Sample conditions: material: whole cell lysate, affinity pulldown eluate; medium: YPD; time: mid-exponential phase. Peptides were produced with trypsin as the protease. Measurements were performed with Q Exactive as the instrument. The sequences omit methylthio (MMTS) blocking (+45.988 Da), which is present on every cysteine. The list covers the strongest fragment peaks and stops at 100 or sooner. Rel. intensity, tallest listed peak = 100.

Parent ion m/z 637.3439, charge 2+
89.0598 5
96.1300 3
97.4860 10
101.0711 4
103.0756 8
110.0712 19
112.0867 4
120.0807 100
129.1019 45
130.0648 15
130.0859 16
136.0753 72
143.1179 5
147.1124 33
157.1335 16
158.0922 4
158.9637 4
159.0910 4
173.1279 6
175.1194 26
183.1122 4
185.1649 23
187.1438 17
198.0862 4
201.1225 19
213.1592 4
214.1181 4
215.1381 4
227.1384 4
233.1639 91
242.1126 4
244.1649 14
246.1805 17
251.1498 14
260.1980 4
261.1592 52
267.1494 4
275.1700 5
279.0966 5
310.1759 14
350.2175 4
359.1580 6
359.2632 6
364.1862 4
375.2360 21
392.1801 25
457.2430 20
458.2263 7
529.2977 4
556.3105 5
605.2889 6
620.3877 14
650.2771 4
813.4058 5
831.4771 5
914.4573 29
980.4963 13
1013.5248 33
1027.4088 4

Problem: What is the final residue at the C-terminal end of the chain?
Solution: It is lysine (K).

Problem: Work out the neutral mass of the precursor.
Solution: First m/z − 1.00728, then × 2: 1272.673 Da.

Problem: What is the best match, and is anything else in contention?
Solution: FLVTEQVFYK (almost certain)

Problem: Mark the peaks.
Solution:
101.0711  immonium Q
120.0807  immonium F
129.1019  y1-H2O
130.0859  y1-NH3
136.0753  immonium Y
147.1124  y1
173.1279  VT-CO internal
183.1122  VT-H2O internal
185.1649  LV-CO internal
201.1225  VT internal
213.1592  LV internal
233.1639  a2
261.1592  b2
310.1759  y2
457.2430  y3
458.2263  VTEQ internal
556.3105  y4
813.4058  y6
914.4573  y7
1013.5248  y8